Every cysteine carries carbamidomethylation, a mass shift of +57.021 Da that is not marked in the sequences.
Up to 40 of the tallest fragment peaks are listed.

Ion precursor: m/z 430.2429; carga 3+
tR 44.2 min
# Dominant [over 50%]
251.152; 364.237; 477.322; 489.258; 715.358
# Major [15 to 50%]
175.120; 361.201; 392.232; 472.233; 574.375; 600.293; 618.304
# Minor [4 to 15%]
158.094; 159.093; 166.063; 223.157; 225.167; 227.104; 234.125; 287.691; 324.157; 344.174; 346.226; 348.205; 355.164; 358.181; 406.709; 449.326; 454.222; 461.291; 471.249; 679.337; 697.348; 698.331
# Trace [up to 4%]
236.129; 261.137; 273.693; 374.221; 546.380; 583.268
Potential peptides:
* LHILPPEQWR, 99%
Mass error: -1.5 ppm
Matched intensity: 88%
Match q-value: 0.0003
Cleavage: one end was not made by the enzyme
Explained peaks: 158.094 is y1-NH3, 159.093 is imm. W, 175.120 is y1, 223.157 is a2, 227.104 is internal PE, 251.152 is b2, 287.691 is b5^2, 324.157 is internal PPE, 344.174 is y2-NH3, 346.226 is b3-H2O, 355.164 is internal PEQ, 358.181 is y5^2, 361.201 is y2, 364.237 is b3, 406.709 is y6^2, 449.326 is a4, 461.291 is internal HILP, 471.249 is y3-H2O, 472.233 is y3-NH3, 477.322 is b4, 489.258 is y3, 546.380 is a5, 574.375 is b5, 600.293 is y4-H2O, 618.304 is y4, 697.348 is y5-H2O, 698.331 is y5-NH3, 715.358 is y5

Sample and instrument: Proteolysis was carried out with trypsin. Acquired on Orbitrap Exploris 480 with HCD.